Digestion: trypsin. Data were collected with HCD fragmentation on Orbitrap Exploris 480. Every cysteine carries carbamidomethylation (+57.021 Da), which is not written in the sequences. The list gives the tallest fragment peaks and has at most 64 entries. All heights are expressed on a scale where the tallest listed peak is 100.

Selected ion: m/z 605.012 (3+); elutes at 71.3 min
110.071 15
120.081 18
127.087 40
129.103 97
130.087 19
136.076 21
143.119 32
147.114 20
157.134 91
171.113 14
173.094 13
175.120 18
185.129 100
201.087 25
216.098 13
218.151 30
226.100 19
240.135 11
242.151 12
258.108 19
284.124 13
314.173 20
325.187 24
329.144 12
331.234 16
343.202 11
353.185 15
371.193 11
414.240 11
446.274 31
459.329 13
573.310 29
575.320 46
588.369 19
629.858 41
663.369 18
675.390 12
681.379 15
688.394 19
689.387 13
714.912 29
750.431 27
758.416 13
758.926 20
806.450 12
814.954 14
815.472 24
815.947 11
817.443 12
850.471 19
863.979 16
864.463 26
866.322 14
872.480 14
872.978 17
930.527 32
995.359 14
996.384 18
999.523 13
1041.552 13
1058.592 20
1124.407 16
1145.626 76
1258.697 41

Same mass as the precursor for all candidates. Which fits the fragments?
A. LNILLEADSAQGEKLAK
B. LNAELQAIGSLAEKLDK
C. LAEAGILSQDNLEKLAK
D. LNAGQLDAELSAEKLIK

LAEAGILSQDNLEKLAK (C).

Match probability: 0.99
Ion assignments:
ion	m/z
b(2)	185.129
y(1)-18	129.103
a(2)	157.134
y(10)	1145.626
y(11)^2	629.858
y(11)	1258.697
GI-28 internal	143.119
y(8)	930.527
y(2)	218.151
y(10)^2	573.310
y(13)^2	714.912
y(14)^2	750.431
AE internal	201.087
b(3)	314.173
y(9)	1058.592
y(1)	147.114
y(16)^2	850.471
y(5)	588.369
EAG internal	258.108
y(1)-17	130.087
y(3)	331.234
GI internal	171.113
y(15)^2	814.954
AE-28 internal	173.094
y(9)-17	1041.552
y(4)	459.329
SQ internal	216.098
y(15)-17^2	806.450
AGI internal	242.151
EAGI internal	371.193